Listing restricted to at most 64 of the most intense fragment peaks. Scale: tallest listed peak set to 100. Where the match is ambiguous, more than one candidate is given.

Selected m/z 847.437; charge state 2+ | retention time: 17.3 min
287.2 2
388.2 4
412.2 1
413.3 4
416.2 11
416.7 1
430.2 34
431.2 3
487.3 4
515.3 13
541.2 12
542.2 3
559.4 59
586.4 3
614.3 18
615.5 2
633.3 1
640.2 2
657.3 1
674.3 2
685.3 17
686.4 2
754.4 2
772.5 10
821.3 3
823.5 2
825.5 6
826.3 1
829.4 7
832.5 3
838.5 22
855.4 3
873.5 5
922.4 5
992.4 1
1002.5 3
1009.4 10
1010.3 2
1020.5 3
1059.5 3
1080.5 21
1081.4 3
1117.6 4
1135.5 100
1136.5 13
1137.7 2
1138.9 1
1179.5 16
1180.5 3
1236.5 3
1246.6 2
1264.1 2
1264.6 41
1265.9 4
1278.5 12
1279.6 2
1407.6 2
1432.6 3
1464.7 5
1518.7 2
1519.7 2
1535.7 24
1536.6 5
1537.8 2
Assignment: [+229.1629]-GEVVASTFDEPASR (confidence 99%)
PTMs: a TMT 6/10/11-plex tag on the N-terminus
Elemental formula: C70[13C]4H117N18[15N]O26
Calculated monoisotopic mass: 1692.8522 Da
Explained intensity: 86%
Bonds covered: 12 of 13
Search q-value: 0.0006
Protein match: Transcription termination factor Rho (rho, P0AG32)
Location: 225-238
Protein's organism: Escherichia coli
Peak annotations:
b(9)	1135.5
y(5)	559.4
b(10)	1264.6
y(4)	430.2
p-18^2+	838.5
y(10)	1080.5
b(4)	614.3
b(5)	685.3
y(11)	1179.5
b(3)	515.3
b(9) M+1	1136.5
y(12)	1278.5
y(5)-18 or y(10)^2+	541.2
b(2)	416.2
b(6)	772.5
y(9)	1009.4
y(8)	922.4
b(7)	873.5
a(3)	487.3
y(4)-17	413.3
b(9)-18	1117.6
a(2)	388.2
b(8)	1020.5
b(8)-18	1002.5
y(11) M+1	1180.5
b(7)-18	855.4
a(10)	1236.5
a(4)	586.4
y(10) M+1	1081.4
y(4) M+1	431.2
b(12)	1432.6
y(7)	821.3
b(4) M+1	615.5
b(10)-18	1246.6
b(13)	1519.7
y(6)	674.3
y(9) M+1	1010.3
y(13)	1407.6
b(1)	287.2
y(12) M+1	1279.6
b(5) M+1	686.4
b(6)-18	754.4
y(4)-18	412.2

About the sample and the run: The sample comes from Escherichia coli. Sample details: strain: DH5-alpha; material: cell lysate digest; medium: LB broth. Peptides were generated by digestion with trypsin. Data were collected with CID fragmentation on Orbitrap Fusion. Expect fragment mass errors of up to 0.5 m/z.